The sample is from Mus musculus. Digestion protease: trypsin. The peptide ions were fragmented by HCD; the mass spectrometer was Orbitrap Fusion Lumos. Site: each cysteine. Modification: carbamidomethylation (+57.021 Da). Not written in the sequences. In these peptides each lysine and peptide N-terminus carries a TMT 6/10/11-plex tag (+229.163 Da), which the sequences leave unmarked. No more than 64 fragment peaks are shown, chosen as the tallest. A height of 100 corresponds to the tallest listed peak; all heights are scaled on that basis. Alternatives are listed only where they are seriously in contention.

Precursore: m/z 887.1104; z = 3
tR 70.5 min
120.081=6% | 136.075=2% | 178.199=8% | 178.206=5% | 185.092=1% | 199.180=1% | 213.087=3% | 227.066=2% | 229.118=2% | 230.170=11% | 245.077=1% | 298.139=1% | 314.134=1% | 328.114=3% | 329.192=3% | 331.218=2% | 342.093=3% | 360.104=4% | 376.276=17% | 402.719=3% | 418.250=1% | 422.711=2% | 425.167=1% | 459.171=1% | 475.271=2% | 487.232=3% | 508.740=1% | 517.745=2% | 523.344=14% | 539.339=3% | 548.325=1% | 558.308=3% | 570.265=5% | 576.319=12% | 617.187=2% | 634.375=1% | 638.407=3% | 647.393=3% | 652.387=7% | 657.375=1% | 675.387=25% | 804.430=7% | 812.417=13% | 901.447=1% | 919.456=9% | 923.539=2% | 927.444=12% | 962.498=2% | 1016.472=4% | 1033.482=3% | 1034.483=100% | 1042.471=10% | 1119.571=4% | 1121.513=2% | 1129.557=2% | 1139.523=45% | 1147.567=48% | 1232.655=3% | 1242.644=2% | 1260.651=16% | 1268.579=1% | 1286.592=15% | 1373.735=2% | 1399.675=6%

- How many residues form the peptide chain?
  Number of residues: 19.

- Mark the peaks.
    376.276 y1
  523.344 y2
  652.387 y3
  812.417 y4
  927.444 y5
  1042.471 y6
  1139.523 y7
  570.265 y7(2+)
  1286.592 y8
  1399.675 y9
  331.218 b1
  418.250 b2
  475.271 b3
  576.319 b4
  675.387 b5
  804.430 b6
  919.456 b7
  1034.483 b8
  1147.567 b9
  1260.651 b10
  1373.735 b11
  634.375 y3-H2O
  1121.513 y7-H2O
  1268.579 y8-H2O
  558.308 b4-H2O
  657.375 b5-H2O
  901.447 b7-H2O
  1016.472 b8-H2O
  1129.557 b9-H2O
  1242.644 b10-H2O
  548.325 a4
  647.393 a5
  1119.571 a9
  1232.655 a10
  185.092 internal PD-CO
  213.087 internal PD
  227.066 internal ED-H2O
  229.118 internal VE
  245.077 internal ED
  328.114 internal PDD
  342.093 internal EDD-H2O
  360.104 internal EDD
  459.171 internal VEDD
  617.187 internal PDDCE
  120.081 imm. F
  230.170 whole tag

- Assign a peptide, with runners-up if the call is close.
  TSGTVEDDLIIFPDDCEFK, probability 99%

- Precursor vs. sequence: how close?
  Theoretical m/z 887.1120; mass error -1.8 ppm.